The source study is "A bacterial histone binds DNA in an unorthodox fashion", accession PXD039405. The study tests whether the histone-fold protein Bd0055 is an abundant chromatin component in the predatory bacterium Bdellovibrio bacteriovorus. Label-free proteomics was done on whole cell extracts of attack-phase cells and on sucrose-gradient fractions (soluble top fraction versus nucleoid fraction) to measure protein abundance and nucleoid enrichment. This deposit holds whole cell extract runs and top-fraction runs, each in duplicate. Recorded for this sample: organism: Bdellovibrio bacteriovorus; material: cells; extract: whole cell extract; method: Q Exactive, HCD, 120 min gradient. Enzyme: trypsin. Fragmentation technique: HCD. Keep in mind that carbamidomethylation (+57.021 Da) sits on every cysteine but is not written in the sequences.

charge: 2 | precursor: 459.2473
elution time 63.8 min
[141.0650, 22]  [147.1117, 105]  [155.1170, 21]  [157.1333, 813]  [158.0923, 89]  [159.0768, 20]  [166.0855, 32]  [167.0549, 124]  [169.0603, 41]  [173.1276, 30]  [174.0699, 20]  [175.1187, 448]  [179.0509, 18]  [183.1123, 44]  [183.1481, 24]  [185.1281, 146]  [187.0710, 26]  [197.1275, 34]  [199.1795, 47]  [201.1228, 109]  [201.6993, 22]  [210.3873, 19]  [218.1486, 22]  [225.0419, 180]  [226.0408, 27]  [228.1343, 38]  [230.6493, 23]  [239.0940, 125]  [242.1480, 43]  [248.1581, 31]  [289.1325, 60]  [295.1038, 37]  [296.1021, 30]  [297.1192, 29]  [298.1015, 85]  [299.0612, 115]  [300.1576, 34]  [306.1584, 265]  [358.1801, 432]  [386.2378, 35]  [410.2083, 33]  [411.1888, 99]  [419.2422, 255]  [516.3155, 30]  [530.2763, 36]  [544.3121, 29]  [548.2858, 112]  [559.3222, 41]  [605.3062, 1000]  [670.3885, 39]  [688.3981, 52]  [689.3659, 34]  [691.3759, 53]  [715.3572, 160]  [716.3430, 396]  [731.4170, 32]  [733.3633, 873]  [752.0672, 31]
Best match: ALQGELMR (99%)
Formula: C38H68N12O12S; Calculated monoisotopic mass: 916.4800 Da; Mass error: +0.0 ppm; Matched intensity: 73%; Bond coverage: 6 of 7; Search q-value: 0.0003; Neutral mass: 916.480 Da; Order not shown by the fragments: A1-L2
Peak identities:
157.13,a2
158.09,y1-NH3
159.08,int. GE-CO
169.06,int. GE-H2O
175.12,y1
185.13,b2
187.07,int. GE
242.15,int. LQ
289.13,y2-NH3
306.16,y2
358.18,y6-H2O²⁺
419.24,y3
530.28,y4-H2O
548.29,y4
605.31,y5
715.36,y6-H2O
716.34,y6-NH3
733.36,y6